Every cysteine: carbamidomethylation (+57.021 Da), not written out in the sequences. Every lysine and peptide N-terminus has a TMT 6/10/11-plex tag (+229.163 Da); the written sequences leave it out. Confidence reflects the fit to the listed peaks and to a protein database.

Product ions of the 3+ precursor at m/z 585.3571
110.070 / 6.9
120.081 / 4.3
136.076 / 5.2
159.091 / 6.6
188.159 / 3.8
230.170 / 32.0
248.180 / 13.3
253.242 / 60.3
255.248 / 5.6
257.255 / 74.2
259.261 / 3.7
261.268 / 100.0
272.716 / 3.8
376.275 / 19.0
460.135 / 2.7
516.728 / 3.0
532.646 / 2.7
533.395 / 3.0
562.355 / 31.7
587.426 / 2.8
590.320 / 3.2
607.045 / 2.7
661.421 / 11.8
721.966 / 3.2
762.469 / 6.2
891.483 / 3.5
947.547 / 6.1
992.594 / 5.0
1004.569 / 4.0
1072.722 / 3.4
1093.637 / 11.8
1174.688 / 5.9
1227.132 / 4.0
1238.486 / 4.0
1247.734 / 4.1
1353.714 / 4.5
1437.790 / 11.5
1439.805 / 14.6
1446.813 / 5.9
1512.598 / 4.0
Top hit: KYGNATVWK 0.99
PTMs: only the fixed ones
Calculated mass: 1753.0495 Da
Share of listed intensity explained: 29%
Cleavages seen: 7 of 8
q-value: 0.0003
Species: Mytilus galloprovincialis
Measured neutral mass: 1753.049 Da
Stretches of unproven order: N4-A5
Peak annotations:
110.070 / 6.9 <unknown>
120.081 / 4.3 <unknown>
136.076 / 5.2 <Imm-Y>
159.091 / 6.6 <Imm-W>
188.159 / 3.8 <unknown>
230.170 / 32.0 <intact tag>
248.180 / 13.3 <unknown>
253.242 / 60.3 <unknown>
255.248 / 5.6 <unknown>
257.255 / 74.2 <unknown>
259.261 / 3.7 <unknown>
261.268 / 100.0 <unknown>
272.716 / 3.8 <unknown>
376.275 / 19.0 <y1>
460.135 / 2.7 <unknown>
516.728 / 3.0 <unknown>
532.646 / 2.7 <unknown>
533.395 / 3.0 <unknown>
562.355 / 31.7 <y2>
587.426 / 2.8 <b1>
590.320 / 3.2 <unknown>
607.045 / 2.7 <unknown>
661.421 / 11.8 <y3>
721.966 / 3.2 <unknown>
762.469 / 6.2 <y4>
891.483 / 3.5 <unknown>
947.547 / 6.1 <y6>
992.594 / 5.0 <b5>
1004.569 / 4.0 <y7>
1072.722 / 3.4 <unknown>
1093.637 / 11.8 <b6>
1174.688 / 5.9 <b7-H2O>
1227.132 / 4.0 <unknown>
1238.486 / 4.0 <unknown>
1247.734 / 4.1 <unknown>
1353.714 / 4.5 <unknown>
1437.790 / 11.5 <unknown>
1439.805 / 14.6 <unknown>
1446.813 / 5.9 <unknown>
1512.598 / 4.0 <unknown>

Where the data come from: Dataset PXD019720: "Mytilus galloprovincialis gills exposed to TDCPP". Sample organism: Mytilus galloprovincialis. Experimental condition: run type: fraction series; material: gills; mixed conditions: control, solvent control (acetone) and TDCPP 10 µg/L at 7 and 28 days; extract: high pH reversed-phase peptide fraction; fraction: fraction 8. Protease for the digest: trypsin. The instrument in this experiment was LTQ Orbitrap Elite.